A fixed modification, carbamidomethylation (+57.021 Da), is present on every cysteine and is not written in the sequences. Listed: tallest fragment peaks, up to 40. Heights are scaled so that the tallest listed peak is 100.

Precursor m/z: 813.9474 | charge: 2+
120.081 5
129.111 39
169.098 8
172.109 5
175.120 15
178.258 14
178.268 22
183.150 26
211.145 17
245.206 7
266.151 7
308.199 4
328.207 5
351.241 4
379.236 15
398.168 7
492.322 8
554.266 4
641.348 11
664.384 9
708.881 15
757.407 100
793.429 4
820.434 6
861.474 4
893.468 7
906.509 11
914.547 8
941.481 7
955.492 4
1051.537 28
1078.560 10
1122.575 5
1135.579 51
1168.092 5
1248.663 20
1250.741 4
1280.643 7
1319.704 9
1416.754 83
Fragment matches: 169.098 = PA internal, 175.120 = y1, 183.150 = a2, 211.145 = b2, 266.151 = PPA internal, 308.199 = b3, 351.241 = a4, 379.236 = b4, 492.322 = b5, 664.384 = y6, 708.881 = y14^2, 757.407 = y15^2, 793.429 = y7, 906.509 = y8, 1078.560 = y10, 1135.579 = y11, 1248.663 = y12, 1319.704 = y13, 1416.754 = y14
Peptide: LPPAIGGDLEGVYVAR (0.99)
PTMs: none
Molecular formula: C74H119N19O22
Mass error: +1.6 ppm
Matched intensity: 67%
Bonds covered: 10 of 15
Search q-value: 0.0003
Protein: Probable ferredoxin reductase protein (RHE_CH01347, Q2KAI5)
Residues: 115-130
Species: Rhizobium etli
Precursor neutral mass: 1625.880 Da
Stretches of unproven order: G7-D8, G11-A15

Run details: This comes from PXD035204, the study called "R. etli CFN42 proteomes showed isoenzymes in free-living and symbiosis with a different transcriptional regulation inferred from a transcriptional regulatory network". Organism of origin: Rhizobium etli CFN 42. The proteins had been digested by trypsin. MS2 spectra: HCD, acquired on LTQ.